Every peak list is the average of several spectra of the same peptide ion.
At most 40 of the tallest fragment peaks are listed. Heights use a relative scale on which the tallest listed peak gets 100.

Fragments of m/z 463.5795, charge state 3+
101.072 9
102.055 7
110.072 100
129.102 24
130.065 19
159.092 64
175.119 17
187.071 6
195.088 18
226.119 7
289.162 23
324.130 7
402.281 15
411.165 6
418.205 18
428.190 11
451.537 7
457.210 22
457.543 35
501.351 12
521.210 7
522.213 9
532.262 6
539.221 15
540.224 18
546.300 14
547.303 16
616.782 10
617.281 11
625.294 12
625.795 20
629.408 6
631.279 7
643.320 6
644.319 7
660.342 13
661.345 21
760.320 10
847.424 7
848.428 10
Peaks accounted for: Q immonium at 101.072, E immonium at 102.055, y1 at 175.119, y3 at 402.281, y4 at 501.351, y5 at 629.408, b6 at 631.279, b7 at 760.320
Ranked matches: {"SGSRNEEQVKVR": 0.90}
Mods: none
Molecular formula: C55H97N21O21
Backbone bonds with an ion: 5 of 11
Order not fixed by the main ion series: S1-E6, K10-V11

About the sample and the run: The sample analysed here came from Escherichia coli. Fragmentation was carried out by HCD.